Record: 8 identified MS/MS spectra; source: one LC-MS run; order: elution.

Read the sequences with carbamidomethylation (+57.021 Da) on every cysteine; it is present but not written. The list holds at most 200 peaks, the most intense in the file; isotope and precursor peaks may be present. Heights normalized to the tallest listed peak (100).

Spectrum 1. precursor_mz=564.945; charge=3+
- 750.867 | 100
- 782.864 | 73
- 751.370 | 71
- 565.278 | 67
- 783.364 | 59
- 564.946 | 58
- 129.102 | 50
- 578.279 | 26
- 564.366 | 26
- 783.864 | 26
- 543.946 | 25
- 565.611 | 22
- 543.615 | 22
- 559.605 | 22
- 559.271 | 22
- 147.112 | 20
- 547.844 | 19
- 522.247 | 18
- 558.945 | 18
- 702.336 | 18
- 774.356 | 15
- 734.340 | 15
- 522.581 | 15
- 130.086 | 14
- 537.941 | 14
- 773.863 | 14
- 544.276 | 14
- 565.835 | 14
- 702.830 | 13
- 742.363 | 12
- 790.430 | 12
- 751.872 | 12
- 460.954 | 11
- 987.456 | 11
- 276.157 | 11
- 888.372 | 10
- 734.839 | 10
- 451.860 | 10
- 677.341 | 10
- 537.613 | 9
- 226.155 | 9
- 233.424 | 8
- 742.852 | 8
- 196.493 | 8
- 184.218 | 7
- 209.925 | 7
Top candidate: KPGM[+15.9949]SRDDLVSTNEK
Probability: 99%
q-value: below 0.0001
Neutral mass: 1691.813 Da
Residues whose order the peaks leave open: G3-D8, S11-N13
Marked peaks: 129.102: y1-H2O, 130.086: y1-NH3, 147.112: y1, 226.155: b2, 276.157: y2, 522.247: y14 3+, 522.581: y14 3+ iso1, 543.615: precursor-CH4SO 3+, 543.946: precursor-CH4SO 3+ iso1, 544.276: precursor-CH4SO 3+ iso2, 558.945: precursor-H2O 3+, 559.271: precursor-NH3 3+, 559.605: precursor-NH3 3+ iso1, 564.946: precursor 3+, 565.278: precursor 3+ iso1, 565.611: precursor 3+ iso2, 578.279: y5, 677.341: y6, 702.336: y13-CH4SO 2+, 734.340: y13 2+, 734.839: y13 2+ iso1, 750.867: y14-CH4SO 2+, 751.370: y14-CH4SO 2+ iso1, 751.872: y14-CH4SO 2+ iso2, 773.863: b14 2+, 774.356: y14-NH3 2+, 782.864: y14 2+, 783.364: y14 2+ iso1, 783.864: y14 2+ iso2, 790.430: y7

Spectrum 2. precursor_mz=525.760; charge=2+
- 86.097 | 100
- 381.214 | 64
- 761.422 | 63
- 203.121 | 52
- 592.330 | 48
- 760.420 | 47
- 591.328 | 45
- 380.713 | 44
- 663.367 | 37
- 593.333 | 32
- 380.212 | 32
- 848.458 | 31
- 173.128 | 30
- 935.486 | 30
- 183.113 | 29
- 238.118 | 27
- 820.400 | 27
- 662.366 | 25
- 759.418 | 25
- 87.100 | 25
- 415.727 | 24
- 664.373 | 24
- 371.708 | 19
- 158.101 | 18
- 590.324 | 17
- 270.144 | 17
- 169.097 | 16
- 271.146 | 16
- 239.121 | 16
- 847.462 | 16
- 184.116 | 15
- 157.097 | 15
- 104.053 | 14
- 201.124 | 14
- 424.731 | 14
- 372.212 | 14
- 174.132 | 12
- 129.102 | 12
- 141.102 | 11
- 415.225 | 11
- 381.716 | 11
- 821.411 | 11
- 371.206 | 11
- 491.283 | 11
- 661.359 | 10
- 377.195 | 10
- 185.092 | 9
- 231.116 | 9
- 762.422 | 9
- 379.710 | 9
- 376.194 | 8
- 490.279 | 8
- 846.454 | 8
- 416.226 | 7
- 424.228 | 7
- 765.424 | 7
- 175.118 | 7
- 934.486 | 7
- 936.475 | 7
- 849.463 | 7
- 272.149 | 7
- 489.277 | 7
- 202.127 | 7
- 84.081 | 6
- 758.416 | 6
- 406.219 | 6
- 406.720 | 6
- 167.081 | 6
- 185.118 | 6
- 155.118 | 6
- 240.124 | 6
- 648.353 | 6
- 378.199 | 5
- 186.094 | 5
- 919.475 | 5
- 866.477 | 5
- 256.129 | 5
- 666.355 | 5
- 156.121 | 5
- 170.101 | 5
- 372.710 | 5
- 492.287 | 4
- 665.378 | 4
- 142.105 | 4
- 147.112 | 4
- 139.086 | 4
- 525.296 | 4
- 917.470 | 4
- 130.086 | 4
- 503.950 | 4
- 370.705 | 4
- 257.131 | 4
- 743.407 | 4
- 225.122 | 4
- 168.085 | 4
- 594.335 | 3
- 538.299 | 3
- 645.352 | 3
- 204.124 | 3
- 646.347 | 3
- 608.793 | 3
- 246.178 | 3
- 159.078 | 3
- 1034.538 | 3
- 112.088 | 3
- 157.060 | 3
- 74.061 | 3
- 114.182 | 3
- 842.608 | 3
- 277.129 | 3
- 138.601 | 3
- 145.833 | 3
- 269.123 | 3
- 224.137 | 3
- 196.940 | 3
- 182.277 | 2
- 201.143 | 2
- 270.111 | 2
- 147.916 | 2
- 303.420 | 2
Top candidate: MVGDSESVVK
Probability: 90%
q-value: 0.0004
Neutral mass: 1049.505 Da
Residues whose order the peaks leave open: G3-D4, S5-V8
Marked peaks: 84.081: imm(K-NH3), 104.053: imm(M), 129.102: y1-H2O, 130.086: y1-NH3, 147.112: y1, 203.121: a2, 204.124: a2 iso1, 231.116: b2, 246.178: y2, 648.353: y6, 820.400: y8, 821.411: y8 iso1, 919.475: y9

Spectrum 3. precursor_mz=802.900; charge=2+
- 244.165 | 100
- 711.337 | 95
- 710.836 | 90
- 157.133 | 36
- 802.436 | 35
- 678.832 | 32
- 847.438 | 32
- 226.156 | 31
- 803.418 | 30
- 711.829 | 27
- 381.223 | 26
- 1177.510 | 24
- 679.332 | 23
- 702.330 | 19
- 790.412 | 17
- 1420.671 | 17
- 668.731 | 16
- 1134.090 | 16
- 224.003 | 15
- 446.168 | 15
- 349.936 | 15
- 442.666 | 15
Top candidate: AIPSNM[+15.9949]QGYVFHPK
Probability: 90%
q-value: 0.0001
Neutral mass: 1603.785 Da
Residues whose order the peaks leave open: A1-I2, P3-Q7, Y9-F11, P13-K14
Marked peaks: 157.133: a2, 226.156: y2-H2O, 244.165: y2, 381.223: y3, 446.168: internal PSNM[+15.9949], 678.832: y12-CH4SO 2+, 679.332: y12-CH4SO 2+ iso1, 702.330: y12-NH3 2+, 710.836: y12 2+, 711.337: y12 2+ iso1, 790.412: y6, 847.438: y7, 1420.671: y12

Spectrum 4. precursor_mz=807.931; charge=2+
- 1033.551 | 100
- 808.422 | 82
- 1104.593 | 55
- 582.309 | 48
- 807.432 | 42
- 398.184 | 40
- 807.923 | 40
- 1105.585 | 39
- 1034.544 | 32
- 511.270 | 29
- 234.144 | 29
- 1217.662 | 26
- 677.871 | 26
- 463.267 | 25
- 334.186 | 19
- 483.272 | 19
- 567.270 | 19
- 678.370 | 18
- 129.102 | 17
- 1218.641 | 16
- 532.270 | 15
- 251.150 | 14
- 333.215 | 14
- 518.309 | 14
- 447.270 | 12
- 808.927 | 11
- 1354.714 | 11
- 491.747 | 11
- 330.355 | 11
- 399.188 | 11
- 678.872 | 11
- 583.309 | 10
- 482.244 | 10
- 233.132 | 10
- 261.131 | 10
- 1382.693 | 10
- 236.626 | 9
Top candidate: M[+15.9949]IHLAPNTSSTIVSK
Probability: 90%
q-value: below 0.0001
Neutral mass: 1613.847 Da
Residues whose order the peaks leave open: M1-I2, P6-I12, S14-K15
Marked peaks: 129.102: y1-H2O, 233.132: a2, 234.144: y2, 251.150: internal IH, 261.131: b2, 333.215: y3, 334.186: b3-CH4SO, 398.184: b3, 399.188: b3 iso1, 447.270: b4-CH4SO, 482.244: b9-H2O 2+, 483.272: a4, 511.270: b4, 518.309: b5-CH4SO, 582.309: b5, 583.309: b5 iso1, 677.871: y13 2+, 678.370: y13 2+ iso1, 678.872: y13 2+ iso2, 1033.551: y10, 1104.593: y11, 1217.662: y12, 1218.641: b12-CH4SO, 1354.714: y13

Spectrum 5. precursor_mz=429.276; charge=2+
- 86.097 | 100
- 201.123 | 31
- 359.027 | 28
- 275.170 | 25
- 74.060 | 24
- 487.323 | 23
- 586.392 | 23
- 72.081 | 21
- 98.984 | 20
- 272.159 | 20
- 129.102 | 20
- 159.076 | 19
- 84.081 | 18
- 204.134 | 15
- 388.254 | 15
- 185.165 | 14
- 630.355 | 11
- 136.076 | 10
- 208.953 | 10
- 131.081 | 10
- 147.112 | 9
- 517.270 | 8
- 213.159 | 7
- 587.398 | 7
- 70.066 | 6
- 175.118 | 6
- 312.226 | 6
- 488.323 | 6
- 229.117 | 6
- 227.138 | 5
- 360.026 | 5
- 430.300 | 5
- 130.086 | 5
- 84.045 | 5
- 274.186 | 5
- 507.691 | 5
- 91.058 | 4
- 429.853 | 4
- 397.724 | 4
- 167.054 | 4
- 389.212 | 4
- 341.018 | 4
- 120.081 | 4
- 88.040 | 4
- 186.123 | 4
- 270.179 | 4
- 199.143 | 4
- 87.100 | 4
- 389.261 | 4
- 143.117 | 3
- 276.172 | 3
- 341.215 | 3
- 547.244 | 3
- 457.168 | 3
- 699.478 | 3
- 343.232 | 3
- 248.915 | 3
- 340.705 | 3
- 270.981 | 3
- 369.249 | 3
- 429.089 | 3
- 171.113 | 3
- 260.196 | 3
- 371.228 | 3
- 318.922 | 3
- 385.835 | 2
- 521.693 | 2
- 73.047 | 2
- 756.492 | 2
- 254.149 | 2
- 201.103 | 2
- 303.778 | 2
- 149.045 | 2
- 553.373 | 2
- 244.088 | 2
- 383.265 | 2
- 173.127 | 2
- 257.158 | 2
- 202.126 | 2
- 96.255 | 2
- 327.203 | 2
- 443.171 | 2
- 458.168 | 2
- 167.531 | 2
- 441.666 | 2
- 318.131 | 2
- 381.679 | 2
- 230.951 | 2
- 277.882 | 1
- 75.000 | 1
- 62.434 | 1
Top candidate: TGLVVIAGK
Probability: 99%
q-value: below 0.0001
Neutral mass: 856.537 Da
Residues whose order the peaks leave open: none
Marked peaks: 72.081: imm(V), 74.060: a1, 84.081: imm(K-NH3), 86.097: imm(L/I), 87.100: imm(L/I) iso1, 129.102: y1-H2O, 130.086: y1-NH3, 131.081: a2, 143.117: internal GL-CO, 147.112: y1, 159.076: b2, 171.113: internal GL, 185.165: internal LV-CO, 186.123: y2-H2O, 199.143: internal VV, 204.134: y2, 213.159: internal LV, 254.149: b3-H2O, 257.158: y3-H2O, 270.179: internal GLV, 272.159: b3, 275.170: y3, 276.172: y3 iso1, 312.226: internal LVV, 341.215: internal VIAG, 343.232: a4, 369.249: internal GLVV, 371.228: b4, 383.265: internal VVIA, 388.254: y4, 389.261: y4 iso1, 487.323: y5, 488.323: y5 iso1, 586.392: y6, 587.398: y6 iso1, 699.478: y7, 756.492: y8

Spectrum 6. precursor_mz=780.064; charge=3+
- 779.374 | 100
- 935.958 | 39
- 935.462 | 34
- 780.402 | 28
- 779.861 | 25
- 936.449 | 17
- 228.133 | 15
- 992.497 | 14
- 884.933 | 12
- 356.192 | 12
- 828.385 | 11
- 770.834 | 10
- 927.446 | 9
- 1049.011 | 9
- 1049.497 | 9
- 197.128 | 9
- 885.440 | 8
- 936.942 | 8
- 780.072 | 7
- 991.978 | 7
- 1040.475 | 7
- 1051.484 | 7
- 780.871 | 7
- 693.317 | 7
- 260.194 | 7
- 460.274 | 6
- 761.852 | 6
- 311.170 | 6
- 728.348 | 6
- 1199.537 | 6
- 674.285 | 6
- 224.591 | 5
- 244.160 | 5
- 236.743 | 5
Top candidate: GAINITICNIDHQNKADAEIK
Probability: 90%
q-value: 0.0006
Neutral mass: 2337.170 Da
Residues whose order the peaks leave open: G1-I3, C8-D17, A18-E19, I20-K21
Marked peaks: 260.194: y2, 356.192: b4, 460.274: y4, 828.385: y14 2+, 884.933: y15 2+, 885.440: y15 2+ iso1, 935.462: y16 2+, 935.958: y16 2+ iso1, 991.978: y17 2+, 1049.011: y18 2+

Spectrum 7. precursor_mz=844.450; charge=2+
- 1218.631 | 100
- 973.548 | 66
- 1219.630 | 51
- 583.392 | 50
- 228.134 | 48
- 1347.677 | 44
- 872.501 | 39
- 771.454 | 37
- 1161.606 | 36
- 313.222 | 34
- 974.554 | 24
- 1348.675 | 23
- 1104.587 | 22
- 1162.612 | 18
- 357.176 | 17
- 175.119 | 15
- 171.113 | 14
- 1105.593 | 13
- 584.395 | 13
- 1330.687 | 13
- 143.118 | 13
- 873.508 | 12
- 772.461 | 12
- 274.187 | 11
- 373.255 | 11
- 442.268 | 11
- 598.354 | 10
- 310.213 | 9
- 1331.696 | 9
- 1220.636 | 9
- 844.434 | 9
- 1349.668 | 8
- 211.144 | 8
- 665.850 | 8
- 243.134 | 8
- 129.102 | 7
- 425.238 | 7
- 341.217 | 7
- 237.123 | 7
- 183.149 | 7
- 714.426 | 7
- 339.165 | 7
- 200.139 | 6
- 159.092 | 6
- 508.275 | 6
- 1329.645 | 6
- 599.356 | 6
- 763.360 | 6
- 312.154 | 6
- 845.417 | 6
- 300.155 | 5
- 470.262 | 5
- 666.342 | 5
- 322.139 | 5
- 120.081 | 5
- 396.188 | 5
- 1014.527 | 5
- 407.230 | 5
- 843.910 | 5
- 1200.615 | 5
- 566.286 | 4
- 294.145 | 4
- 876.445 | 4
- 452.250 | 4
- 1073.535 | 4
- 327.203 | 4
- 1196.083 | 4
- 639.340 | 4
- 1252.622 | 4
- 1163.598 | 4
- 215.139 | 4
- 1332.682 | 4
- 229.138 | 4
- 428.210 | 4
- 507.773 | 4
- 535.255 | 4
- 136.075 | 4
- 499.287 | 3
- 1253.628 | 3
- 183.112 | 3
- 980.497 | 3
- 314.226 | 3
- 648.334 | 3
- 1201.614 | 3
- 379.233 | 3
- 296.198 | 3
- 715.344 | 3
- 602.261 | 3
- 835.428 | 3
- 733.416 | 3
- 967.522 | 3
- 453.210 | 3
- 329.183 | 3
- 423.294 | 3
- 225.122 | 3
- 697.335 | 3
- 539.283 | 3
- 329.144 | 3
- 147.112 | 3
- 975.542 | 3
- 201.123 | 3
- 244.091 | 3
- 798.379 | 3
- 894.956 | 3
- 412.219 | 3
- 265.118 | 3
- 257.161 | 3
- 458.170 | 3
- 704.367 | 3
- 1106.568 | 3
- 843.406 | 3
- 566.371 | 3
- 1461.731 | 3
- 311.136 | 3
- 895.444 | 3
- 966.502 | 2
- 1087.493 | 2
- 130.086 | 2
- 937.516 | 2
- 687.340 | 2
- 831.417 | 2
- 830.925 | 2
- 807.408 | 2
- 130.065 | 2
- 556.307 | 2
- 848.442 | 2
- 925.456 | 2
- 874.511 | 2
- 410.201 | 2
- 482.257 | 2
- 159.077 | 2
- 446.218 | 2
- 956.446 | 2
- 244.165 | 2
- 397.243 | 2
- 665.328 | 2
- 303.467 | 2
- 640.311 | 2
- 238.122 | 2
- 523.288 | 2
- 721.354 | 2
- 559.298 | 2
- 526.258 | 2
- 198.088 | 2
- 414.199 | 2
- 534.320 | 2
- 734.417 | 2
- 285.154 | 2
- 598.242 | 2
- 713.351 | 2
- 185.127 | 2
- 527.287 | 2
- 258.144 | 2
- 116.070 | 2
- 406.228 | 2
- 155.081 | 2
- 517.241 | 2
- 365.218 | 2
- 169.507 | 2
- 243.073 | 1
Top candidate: LGGLEGGMTTGMPIVVR
Probability: 99%
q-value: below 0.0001
Neutral mass: 1686.885 Da
Residues whose order the peaks leave open: L1-G2, P13-I14
Marked peaks: 143.118: a2, 159.077: internal TG, 171.113: b2, 175.119: y1, 183.149: internal PI-CO, 200.139: a3, 211.144: internal PI, 215.139: internal LE-CO, 225.122: internal LE-H2O, 228.134: b3, 229.138: b3 iso1, 243.134: internal LE, 244.091: internal EGG, 257.161: y2-NH3, 274.187: y2, 300.155: internal GLE, 310.213: internal PIV, 313.222: a4, 314.226: a4 iso1, 341.217: b4, 357.176: internal GGLE, 373.255: y3, 442.268: a5, 452.250: b5-H2O, 470.262: b5, 499.287: a6, 527.287: b6, 566.286: b7-H2O, 583.392: y5, 584.395: y5 iso1, 697.335: b8-H2O, 714.426: y6, 715.344: b8, 771.454: y7, 772.461: y7 iso1, 798.379: b9-H2O, 872.501: y8, 873.508: y8 iso1, 874.511: y8 iso2, 956.446: b11-H2O, 973.548: y9, 974.554: y9 iso1, 1087.493: b12-H2O, 1104.587: y10, 1105.593: y10 iso1, 1161.606: y11, 1162.612: y11 iso1, 1200.615: y12-H2O, 1201.614: y12-H2O iso1, 1218.631: y12, 1219.630: y12 iso1, 1220.636: y12 iso2, 1347.677: y13, 1348.675: y13 iso1, 1349.668: y13 iso2

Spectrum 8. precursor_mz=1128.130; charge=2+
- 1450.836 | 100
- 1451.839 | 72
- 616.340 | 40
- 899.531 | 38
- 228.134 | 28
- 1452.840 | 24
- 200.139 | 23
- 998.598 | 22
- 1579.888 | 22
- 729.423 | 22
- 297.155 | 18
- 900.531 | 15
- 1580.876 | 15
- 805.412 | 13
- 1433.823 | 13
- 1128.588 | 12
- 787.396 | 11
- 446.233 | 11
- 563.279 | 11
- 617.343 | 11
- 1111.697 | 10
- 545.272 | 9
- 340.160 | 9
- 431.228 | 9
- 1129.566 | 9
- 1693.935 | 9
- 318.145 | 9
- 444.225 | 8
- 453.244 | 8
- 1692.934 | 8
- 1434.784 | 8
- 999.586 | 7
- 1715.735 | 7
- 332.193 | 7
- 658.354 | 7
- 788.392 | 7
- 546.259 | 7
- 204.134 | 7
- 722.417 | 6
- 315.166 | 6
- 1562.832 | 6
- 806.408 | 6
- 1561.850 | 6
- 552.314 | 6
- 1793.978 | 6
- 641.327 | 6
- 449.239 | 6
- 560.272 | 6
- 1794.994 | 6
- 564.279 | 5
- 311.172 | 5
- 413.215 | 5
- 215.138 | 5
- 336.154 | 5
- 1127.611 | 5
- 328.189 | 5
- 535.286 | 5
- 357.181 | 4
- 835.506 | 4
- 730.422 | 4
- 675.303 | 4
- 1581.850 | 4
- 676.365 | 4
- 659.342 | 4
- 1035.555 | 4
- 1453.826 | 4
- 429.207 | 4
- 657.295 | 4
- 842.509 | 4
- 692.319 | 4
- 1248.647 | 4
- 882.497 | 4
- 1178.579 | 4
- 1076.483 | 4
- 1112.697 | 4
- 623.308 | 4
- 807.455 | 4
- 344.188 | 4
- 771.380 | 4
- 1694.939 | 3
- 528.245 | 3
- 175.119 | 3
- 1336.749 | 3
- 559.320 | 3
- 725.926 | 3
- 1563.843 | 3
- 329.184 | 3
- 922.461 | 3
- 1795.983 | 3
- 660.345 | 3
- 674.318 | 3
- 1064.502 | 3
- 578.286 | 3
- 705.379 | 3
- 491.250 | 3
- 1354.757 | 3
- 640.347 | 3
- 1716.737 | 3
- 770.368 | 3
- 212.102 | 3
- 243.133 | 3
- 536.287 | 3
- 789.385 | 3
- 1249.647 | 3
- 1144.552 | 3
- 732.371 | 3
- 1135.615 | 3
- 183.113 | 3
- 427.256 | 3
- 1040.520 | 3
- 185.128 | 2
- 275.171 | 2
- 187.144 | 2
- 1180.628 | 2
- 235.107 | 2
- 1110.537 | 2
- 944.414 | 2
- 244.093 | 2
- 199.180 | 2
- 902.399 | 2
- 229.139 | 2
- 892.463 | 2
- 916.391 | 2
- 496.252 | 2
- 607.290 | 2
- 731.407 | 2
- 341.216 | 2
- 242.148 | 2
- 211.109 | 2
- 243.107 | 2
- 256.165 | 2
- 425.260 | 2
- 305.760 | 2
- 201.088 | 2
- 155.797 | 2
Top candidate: NISFTLEPNQIVGLIGLNGAGK
Probability: 90%
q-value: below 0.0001
Neutral mass: 2254.245 Da
Residues whose order the peaks leave open: N1-I2, F4-T5, P8-Q10, G21-K22
Marked peaks: 187.144: internal TL-CO, 200.139: a2, 204.134: y2, 211.109: b2-NH3, 212.102: internal PN, 215.138: internal TL, 228.134: b2, 229.139: b2 iso1, 235.107: internal SF, 242.148: internal QI, 243.107: internal NQ, 243.133: internal LE, 275.171: y3, 297.155: b3-H2O, 315.166: b3, 318.145: internal SFT-H2O, 332.193: y4, 336.154: internal SFT, 340.160: internal PNQ, 341.216: internal QIV, 429.207: y5-NH3, 444.225: b4-H2O, 446.233: y5, 449.239: internal ISFT, 453.244: internal PNQI, 491.250: internal FTLE, 535.286: a5, 536.287: a5 iso1, 545.272: b5-H2O, 546.259: b5-NH3, 552.314: internal PNQIV, 559.320: y6, 563.279: b5, 564.279: b5 iso1, 616.340: y7, 617.343: y7 iso1, 658.354: b6-H2O, 659.342: b6-NH3, 660.345: b6-NH3 iso1, 676.365: b6, 725.926: y15 2+, 729.423: y8, 730.422: y8 iso1, 787.396: b7-H2O, 788.392: b7-H2O iso1, 805.412: b7, 806.408: b7 iso1, 842.509: y9, 882.497: y10-NH3, 899.531: y10, 900.531: y10 iso1, 998.598: y11, 1144.552: b10, 1336.749: y14-NH3, 1433.823: y15-NH3, 1450.836: y15, 1451.839: y15 iso1, 1452.840: y15 iso2, 1561.850: y16-H2O, 1579.888: y16

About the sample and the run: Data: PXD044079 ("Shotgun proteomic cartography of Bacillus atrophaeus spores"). Species sampled: Bacillus atrophaeus ATCC 9372. Sample conditions: strain: ATCC 9372; material: spores; extract: SDS-PAGE single band, trypsin digest. Protease used: trypsin. The peptides were measured on Q Exactive HF.